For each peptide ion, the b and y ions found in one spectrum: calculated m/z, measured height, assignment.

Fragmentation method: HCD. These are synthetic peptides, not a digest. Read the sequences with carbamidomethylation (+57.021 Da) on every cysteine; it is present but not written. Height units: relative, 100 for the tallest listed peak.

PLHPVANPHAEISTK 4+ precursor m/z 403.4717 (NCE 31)
147.113=51% y1
174.605=17% b3++
211.144=4% b2
223.132=2% b4++
248.160=26% y2
272.666=12% b5++
308.184=12% b6++
321.843=9% b9+++
324.682=2% y6++
335.193=39% y3
345.523=7% b10+++
348.203=100% b3
365.206=27% b7++
388.537=28% b11+++
393.211=48% y7++
413.732=4% b8++
421.895=33% y12+++
441.738=91% y8++
445.256=9% b4
448.277=26% y4
467.581=8% y13+++
482.262=13% b9++
498.759=9% y9++
517.780=10% b10++
534.278=37% y10++
544.324=5% b5
577.319=29% y5
582.301=43% b11++
583.812=17% y11++
615.361=15% b6
632.338=30% y12++
638.844=6% b12++
648.356=78% y6
729.404=30% b7
785.415=21% y7
826.457=2% b8
882.468=43% y8
996.511=4% y9
1067.548=11% y10

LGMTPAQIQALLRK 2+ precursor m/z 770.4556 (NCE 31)
147.113=2% y1
171.113=4% b2
302.153=11% b3
303.214=4% y2
403.201=14% b4
416.298=4% y3
485.314=3% y8++
520.832=3% y9++
529.382=4% y4
569.359=72% y10++
600.419=10% y5
619.883=28% y11++
685.403=5% y12++
699.349=3% b7
713.914=9% y13++
728.478=21% y6
841.562=16% y7
969.620=13% y8
1040.657=11% y9
1137.710=100% y10
1238.758=10% y11

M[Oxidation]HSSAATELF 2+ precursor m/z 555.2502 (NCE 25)
166.086=39% y1
279.170=21% y2
285.102=3% b2
351.647=3% b7++
416.169=15% b8++
472.711=4% b9++
530.203=3% b5
601.240=14% b6
702.288=10% b7
831.330=100% b8
944.414=32% b9

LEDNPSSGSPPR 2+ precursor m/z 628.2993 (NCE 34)
175.119=7% y1
243.134=28% b2
272.172=4% y2
358.161=15% b3
369.224=31% y3
392.701=24% y8++
456.257=12% y4
472.204=7% b4
513.278=27% y5
600.310=27% y6
687.342=26% y7
784.395=100% y8
898.438=13% y9
1013.465=38% y10
1142.507=7% y11

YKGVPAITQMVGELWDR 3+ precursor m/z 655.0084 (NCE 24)
175.119=8% y1
290.146=7% y2
292.166=4% b2
365.218=4% b7++
415.742=5% b8++
437.725=6% y7++
448.255=17% b4
476.225=17% y3
479.771=14% b9++
545.292=27% b10++
567.274=4% y9++
589.309=17% y4
594.826=12% b11++
616.345=11% b6
617.798=8% y10++
623.337=5% b12++
687.858=4% b13++
718.352=13% y5
729.429=25% b7
744.400=3% b14++
758.385=14% y13++
775.373=100% y6
830.477=7% b8
836.430=4% y15++
837.440=3% b15++
874.442=45% y7
958.536=18% b9
1005.482=25% y8
1089.576=18% b10
1133.541=6% y9
1234.589=4% y10

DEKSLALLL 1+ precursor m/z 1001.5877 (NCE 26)
373.172=5% b3
460.204=8% b4
542.391=1% y5
573.288=17% b5
629.423=2% y6
644.325=37% b6
757.409=79% b7
870.493=100% b8
886.561=6% y8